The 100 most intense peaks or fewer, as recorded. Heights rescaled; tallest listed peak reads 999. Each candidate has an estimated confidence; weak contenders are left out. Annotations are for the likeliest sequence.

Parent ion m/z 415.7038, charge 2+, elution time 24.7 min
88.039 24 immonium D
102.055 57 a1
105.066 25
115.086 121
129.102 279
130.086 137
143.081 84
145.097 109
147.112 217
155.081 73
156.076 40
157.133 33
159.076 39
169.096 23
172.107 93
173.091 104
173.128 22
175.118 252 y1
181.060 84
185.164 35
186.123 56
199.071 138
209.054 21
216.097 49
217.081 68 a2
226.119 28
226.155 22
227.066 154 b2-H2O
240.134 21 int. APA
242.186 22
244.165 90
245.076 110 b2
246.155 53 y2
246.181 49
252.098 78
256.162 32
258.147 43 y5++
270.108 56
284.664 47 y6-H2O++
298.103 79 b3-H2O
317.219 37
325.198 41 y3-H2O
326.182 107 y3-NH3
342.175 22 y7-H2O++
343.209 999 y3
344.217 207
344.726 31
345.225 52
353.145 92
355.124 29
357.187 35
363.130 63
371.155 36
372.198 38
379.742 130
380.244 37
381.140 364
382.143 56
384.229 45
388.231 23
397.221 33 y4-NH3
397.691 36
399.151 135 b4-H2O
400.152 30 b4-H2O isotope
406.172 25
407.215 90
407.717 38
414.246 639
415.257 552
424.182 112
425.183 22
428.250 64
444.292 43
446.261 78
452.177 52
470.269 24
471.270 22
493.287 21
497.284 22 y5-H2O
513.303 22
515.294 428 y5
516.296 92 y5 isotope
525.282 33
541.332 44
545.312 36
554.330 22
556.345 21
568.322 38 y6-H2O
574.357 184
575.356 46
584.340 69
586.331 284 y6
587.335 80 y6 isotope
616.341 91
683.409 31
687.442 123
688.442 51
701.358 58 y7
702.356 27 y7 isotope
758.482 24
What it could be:
#1 EDATAPAR: 0.99
Modified residues: none
Monoisotopic mass: 829.3930 Da
Error: +0.1 ppm
Intensity explained: 35%
Cleavages seen: 6 of 7
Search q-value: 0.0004
Measured neutral mass: 829.393 Da
Order taken from the database: T4-A5

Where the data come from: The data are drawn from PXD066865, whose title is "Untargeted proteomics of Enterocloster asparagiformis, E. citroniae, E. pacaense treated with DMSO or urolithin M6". Experimental condition: material: cell lysate; treatment: vehicle (DMSO); time: 4 h. Proteins were cut into peptides with trypsin. The experiment used Orbitrap Fusion as its mass spectrometer.